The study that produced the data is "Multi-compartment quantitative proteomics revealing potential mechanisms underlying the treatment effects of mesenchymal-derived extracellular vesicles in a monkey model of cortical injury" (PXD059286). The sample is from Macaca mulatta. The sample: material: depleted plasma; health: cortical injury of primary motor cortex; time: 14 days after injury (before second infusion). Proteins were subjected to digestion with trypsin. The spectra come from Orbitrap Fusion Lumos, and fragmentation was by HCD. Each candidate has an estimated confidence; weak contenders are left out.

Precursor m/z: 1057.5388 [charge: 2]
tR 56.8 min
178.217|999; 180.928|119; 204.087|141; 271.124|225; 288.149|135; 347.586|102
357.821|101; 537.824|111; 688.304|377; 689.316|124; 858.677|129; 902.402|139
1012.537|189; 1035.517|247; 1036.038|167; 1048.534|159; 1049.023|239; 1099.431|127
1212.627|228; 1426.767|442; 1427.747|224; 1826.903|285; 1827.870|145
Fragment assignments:
mz,ion
1012.537,y9
1212.627,y11 +TV
1426.767,y13 +TI
288.149,b2 +MR
688.304,b6
1826.903,b17
271.124,b2-NH3
1048.534,precursor-H2O^2+
1049.023,precursor-NH3^2+
Rank 1: MRPSTDTITVTVENSHGLR
Match confidence: fairly confident, 90%
PTMs: none; Molecular formula: C87H148N28O31S; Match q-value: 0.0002; Measured neutral mass: 2113.063 Da; Order not fixed by the main ion series: M1-R2, P3-D6, T7-I8, T9-V10, T11-G17, L18-R19